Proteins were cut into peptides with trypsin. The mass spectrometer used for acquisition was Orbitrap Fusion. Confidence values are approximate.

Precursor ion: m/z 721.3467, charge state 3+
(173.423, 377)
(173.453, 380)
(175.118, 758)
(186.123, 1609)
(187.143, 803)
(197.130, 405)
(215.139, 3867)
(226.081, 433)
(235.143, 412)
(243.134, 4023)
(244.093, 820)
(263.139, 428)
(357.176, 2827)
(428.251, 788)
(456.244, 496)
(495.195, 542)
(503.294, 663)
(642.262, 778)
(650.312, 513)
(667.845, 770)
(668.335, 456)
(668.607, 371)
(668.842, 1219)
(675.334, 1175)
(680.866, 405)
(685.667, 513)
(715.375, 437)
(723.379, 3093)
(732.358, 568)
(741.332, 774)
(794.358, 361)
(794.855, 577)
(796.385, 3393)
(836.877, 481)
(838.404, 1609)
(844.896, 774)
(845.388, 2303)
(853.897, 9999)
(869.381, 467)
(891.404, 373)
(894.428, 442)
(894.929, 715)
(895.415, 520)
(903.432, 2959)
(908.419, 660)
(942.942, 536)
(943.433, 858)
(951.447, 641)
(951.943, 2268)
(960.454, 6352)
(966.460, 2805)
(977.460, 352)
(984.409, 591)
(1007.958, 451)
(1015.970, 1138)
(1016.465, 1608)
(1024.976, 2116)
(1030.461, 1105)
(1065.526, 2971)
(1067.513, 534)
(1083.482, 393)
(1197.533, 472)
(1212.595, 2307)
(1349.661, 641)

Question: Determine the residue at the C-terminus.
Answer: Residue: arginine (R).

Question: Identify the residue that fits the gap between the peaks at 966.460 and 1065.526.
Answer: Measured gap 99.066 versus residue mass 99.068: a match to valine (V).

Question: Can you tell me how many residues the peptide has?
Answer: Residue count: 19.

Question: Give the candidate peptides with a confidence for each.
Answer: IENVN(deam)GANHFVQDGYQTVR
Match confidence: 99%

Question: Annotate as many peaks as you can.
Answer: 175.118 is y1+, 215.139 is a2+, 226.081 is int(EN-H2O), 243.134 is b2+, 244.093 is int(EN), 357.176 is b3+, 428.251 is a4+, 456.244 is b4+, 503.294 is y4+, 675.334 is y11++, 723.379 is y6+, 732.358 is y12++, 796.385 is y14++, 838.404 is y7+, 844.896 is y15-H2O++, 845.388 is y15-NH3++, 853.897 is y15++, 894.428 is y16-H2O++, 894.929 is y16-H2O++ M+1, 903.432 is y16++, 951.447 is y17-H2O++, 951.943 is y17-NH3++, 960.454 is y17++, 966.460 is y8+, 1015.970 is y18-H2O++, 1016.465 is y18-NH3++, 1024.976 is y18++, 1065.526 is y9+, 1212.595 is y10+, 1349.661 is y11+